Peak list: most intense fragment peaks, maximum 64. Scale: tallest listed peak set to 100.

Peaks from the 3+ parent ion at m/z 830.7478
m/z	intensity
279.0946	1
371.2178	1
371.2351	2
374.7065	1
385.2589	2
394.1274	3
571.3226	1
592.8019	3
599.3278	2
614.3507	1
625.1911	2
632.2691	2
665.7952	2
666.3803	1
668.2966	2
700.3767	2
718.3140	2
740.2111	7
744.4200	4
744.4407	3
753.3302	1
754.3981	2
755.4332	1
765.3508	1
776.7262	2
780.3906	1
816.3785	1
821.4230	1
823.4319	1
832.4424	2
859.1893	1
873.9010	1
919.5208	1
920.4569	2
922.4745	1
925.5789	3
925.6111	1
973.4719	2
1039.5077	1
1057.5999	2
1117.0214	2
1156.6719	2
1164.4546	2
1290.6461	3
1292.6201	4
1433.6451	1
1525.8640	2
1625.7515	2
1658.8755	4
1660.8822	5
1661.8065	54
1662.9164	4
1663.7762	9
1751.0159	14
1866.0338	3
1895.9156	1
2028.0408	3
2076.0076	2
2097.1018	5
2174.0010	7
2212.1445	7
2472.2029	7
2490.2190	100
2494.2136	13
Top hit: YDDAC[Carbamidomethyl]DPKQAVAVANKVVNDGIK [0.99]
Modified residues: carbamidomethylation on C5 | Elemental formula: C106H172N30O37S | Calculated monoisotopic mass: 2489.2220 Da | Precursor error: -0.2 ppm | Stretches of unproven order: Y1-D2, A4-C5, P7-K8, Q9-A10, A14-K16, V17-D20, G21-K23
Fragment ions: {"b2": 279.0946, "b3": 394.1274, "y12++": 614.3507, "b5": 625.1911, "b11++": 632.2691, "b6": 740.2111, "y7": 744.4200, "b16++": 873.9010, "y10": 1057.5999, "y11": 1156.6719, "b10": 1164.4546, "b13": 1433.6451, "y15": 1525.8640, "y17": 1751.0159, "y18": 1866.0338, "y20": 2097.1018, "b20": 2174.0010, "y21": 2212.1445, "precursor": 2490.2190}

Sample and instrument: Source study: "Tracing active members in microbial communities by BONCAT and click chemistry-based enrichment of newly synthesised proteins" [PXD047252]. The study's record names Saccharomyces cerevisiae and Escherichia coli str. K-12 substr. W3110. Recorded for this sample: extract: newly synthesised protein eluate (amino acid-blocked streptavidin beads). Protease for the digest: trypsin. The data come from Bruker Daltonics timsTOF series.